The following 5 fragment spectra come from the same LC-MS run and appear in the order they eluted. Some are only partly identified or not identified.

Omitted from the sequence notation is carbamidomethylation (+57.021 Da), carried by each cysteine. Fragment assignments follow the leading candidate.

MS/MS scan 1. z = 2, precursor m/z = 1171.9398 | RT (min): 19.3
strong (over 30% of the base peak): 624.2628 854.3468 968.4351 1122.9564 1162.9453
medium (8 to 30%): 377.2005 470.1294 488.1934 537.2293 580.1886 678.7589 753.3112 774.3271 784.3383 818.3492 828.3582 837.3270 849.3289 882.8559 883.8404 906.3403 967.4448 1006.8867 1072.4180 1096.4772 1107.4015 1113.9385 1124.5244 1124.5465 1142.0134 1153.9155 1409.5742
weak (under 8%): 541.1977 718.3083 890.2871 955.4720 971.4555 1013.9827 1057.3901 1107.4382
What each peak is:
m/z 377.2005: y3
m/z 537.2293: y4
m/z 624.2628: y5
m/z 753.3112: y6
m/z 854.3468: y7
m/z 967.4448: y8
m/z 1096.4772: y9
m/z 837.3270: y7-NH3
m/z 1409.5742: y12-NH3
m/z 1162.9453: p-NH3++
Top hit: ETTCS[Phospho]KESNEELTESCETK as its M+1 isotope
Reliability: very weak, 30%
Next best: ET[Phospho]TCSKESN[Deamidated]EELTESCETK (very weak, 20%); ETTCSKES[Phospho]NEELTESCETK as its M+1 isotope (very weak, 15%); ETT[Phospho]CSKESNEELTESCETK as its M+1 isotope (very weak, 10%); another sequence or form (very weak, 25%)

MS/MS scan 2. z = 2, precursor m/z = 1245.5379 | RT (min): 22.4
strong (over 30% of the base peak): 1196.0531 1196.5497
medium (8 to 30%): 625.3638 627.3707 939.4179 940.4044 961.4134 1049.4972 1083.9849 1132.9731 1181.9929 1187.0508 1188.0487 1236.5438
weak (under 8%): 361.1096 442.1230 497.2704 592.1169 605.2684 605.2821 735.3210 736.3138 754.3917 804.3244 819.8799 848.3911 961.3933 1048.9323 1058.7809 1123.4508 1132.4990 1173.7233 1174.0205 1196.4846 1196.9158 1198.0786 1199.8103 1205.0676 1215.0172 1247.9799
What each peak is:
m/z 605.2821: y5
m/z 1049.4972: y9
m/z 497.2704: b5
m/z 625.3638: b6
m/z 1123.4508: y20-NH3++
Top hit: KPDGVKESTES[Phospho]SNTTIEDEDVK as its M+2 isotope
Reliability: very weak, 15%
Next best: KPDGVKES[Phospho]TESSNTTIEDEDVK as its M+2 isotope (very weak, 15%); KPDGVKESTESS[Phospho]NTTIEDEDVK as its M+2 isotope (very weak, 10%); KPDGVKEST[Phospho]ESSN[Deamidated]TTIEDEDVK as its M+1 isotope (very weak, 10%); another sequence or form (weak, 50%)

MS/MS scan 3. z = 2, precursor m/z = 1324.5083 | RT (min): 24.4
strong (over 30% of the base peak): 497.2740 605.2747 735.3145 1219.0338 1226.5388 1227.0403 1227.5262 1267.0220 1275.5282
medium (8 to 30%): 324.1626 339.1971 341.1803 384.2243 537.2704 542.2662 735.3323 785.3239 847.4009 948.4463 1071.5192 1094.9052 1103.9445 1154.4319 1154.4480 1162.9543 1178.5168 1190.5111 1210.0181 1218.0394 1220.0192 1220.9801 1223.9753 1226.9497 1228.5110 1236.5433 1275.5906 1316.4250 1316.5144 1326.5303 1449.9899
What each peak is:
m/z 605.2747: y5
m/z 847.4009: y7
m/z 948.4463: y8
m/z 1154.4319: y19++
m/z 341.1803: b3
m/z 497.2740: b5
m/z 1071.5192: b10
m/z 1162.9543: y20-H3PO4++
m/z 1275.5282: p-H3PO4++
Top hit: KPDGVKESTES[Phospho]S[Phospho]NT[Phospho]TIEDEDVK
Reliability: very weak, 25%
Next best: KPDGVKES[Phospho]TES[Phospho]S[Phospho]NTTIEDEDVK (very weak, 15%); KPDGVKES[Phospho]T[Phospho]ESS[Phospho]NTTIEDEDVK (very weak, 5%); KPDGVKES[Phospho]T[Phospho]ES[Phospho]SNTTIEDEDVK (very weak, 5%); another sequence or form (weak, 50%)
The fragments leave the site open.

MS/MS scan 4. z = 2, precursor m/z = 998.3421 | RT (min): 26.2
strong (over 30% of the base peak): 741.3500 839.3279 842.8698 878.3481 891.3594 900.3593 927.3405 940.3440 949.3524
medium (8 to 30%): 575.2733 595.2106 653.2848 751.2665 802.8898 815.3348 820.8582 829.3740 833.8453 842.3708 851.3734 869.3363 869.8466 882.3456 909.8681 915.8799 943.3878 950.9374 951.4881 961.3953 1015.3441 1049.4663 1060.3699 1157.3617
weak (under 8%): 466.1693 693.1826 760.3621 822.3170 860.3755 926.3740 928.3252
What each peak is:
m/z 575.2733: y5
m/z 839.3279: y7
m/z 1049.4663: y9
m/z 693.1826: b5
m/z 1157.3617: b9
m/z 741.3500: y7-H3PO4
m/z 822.3170: y7-NH3
m/z 951.4881: y9-H3PO4
m/z 815.3348: y14-H3PO4++
m/z 466.1693: b4-H3PO4
m/z 595.2106: b5-H3PO4
m/z 949.3524: p-H3PO4++
Top hit: TS[Phospho]S[Phospho]KESS[Phospho]PIPS[Phospho]PTSDR
Reliability: very weak, 30%
Next best: T[Phospho]SS[Phospho]KESS[Phospho]PIPS[Phospho]PTSDR (very weak, 10%); TS[Phospho]S[Phospho]KES[Phospho]SPIPS[Phospho]PTSDR (very weak, 10%); TS[Phospho]SKES[Phospho]S[Phospho]PIPS[Phospho]PTSDR (very weak, 5%); another sequence or form (weak, 45%)
The fragments leave the site open.

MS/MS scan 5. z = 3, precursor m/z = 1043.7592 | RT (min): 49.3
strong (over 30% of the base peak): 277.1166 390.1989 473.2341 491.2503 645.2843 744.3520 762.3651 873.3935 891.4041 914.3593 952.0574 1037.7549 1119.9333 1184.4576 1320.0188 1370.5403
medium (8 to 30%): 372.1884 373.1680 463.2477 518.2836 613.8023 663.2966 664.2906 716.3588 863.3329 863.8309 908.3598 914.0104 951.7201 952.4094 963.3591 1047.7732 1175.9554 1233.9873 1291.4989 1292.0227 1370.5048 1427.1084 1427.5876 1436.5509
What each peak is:
m/z 518.2836: y4
m/z 863.3329: y13++
m/z 963.3591: y15++
m/z 1119.9333: y18++
m/z 1184.4576: y19++
m/z 1233.9873: y20++
m/z 1291.4989: y21++
m/z 1320.0188: y22++
m/z 1370.5403: y23++
m/z 951.7201: y24+++
m/z 277.1166: b2
m/z 390.1989: b3
m/z 491.2503: b4
m/z 663.2966: b6
m/z 762.3651: b7
m/z 891.4041: b8
m/z 1175.9554: y19-NH3++
m/z 372.1884: b3-H2O
m/z 473.2341: b4-H2O
m/z 645.2843: b6-H2O
m/z 744.3520: b7-H2O
m/z 873.3935: b8-H2O
m/z 1037.7549: p-H2O+++
m/z 373.1680: internal-TGDV
m/z 863.8309: y13++ 13C
Top hit: EFITGDVEPTDAESEWHS[Phospho]ENEEEEKL
Reliability: moderate, 65%
Next best: EFITGDVEPTDAES[Phospho]EWHSENEEEEKL (very weak, 25%)
The fragments leave the site open.

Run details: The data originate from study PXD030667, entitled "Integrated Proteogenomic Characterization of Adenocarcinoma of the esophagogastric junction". The origin of the sample is Homo sapiens. Proteogenomic study of adenocarcinoma of the esophagogastric junction (AEG), profiling the proteome and phosphoproteome of tumor tissues and paired normal adjacent tissues from 103 untreated patients. Tumor versus normal differences and proteomic subtypes of tumors were examined. Tissue ground in liquid nitrogen, Triton X-100 lysis, TCA precipitation, trypsin digestion; IMAC phosphopeptide enrichment for phosphoproteome; nanoElute nanoLC on 25 cm C18 column, timsTOF Pro in PASEF mode. Proteins were subjected to digestion with trypsin.